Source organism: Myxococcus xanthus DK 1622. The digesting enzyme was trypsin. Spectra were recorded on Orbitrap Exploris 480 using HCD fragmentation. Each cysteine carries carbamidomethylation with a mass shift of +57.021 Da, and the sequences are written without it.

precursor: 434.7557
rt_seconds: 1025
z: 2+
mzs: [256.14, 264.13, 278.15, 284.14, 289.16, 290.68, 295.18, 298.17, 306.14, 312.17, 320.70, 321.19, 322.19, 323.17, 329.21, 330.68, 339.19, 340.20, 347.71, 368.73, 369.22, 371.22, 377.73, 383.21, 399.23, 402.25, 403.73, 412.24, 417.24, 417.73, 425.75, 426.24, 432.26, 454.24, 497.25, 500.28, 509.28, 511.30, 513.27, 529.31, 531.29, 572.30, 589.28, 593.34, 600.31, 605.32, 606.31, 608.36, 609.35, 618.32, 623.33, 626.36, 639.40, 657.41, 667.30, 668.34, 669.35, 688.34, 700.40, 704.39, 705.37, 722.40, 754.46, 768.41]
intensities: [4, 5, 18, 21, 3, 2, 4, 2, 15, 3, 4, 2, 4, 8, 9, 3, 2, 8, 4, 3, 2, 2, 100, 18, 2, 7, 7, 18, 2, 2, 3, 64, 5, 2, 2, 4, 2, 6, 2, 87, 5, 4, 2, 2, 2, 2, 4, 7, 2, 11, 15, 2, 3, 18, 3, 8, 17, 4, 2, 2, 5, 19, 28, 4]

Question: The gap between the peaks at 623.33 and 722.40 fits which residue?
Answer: It works out to 99.07, which fits valine (V) (residue mass 99.07).

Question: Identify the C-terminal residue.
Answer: K, that is, lysine.

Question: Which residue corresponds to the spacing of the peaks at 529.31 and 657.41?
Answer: Between the peaks lies a gap of 128.10, matching lysine (K), for which the residue mass is 128.09.

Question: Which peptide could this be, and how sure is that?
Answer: NPKPWVK 0.99

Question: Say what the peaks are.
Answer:
  432.26 y3
  529.31 y4
  657.41 y5
  329.21 y5++
  754.46 y6
  377.73 y6++
  340.20 b3
  623.33 b5
  312.17 b5++
  722.40 b6
  511.30 y4-H2O
  320.70 y5-NH3++
  369.22 y6-NH3++
  322.19 b3-H2O
  323.17 b3-NH3
  605.32 b5-H2O
  606.31 b5-NH3
  704.39 b6-H2O
  705.37 b6-NH3
  425.75 precursor-H2O++
  426.24 precursor-NH3++
  256.14 internal-PW-CO
  284.14 internal-PW
  383.21 internal-PWV
  509.28 internal-PKPW
  608.36 internal-PKPWV

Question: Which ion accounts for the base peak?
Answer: m/z 377.73 is assigned as y6++, that is, the last 6 residues (PKPWVK), charge 2+.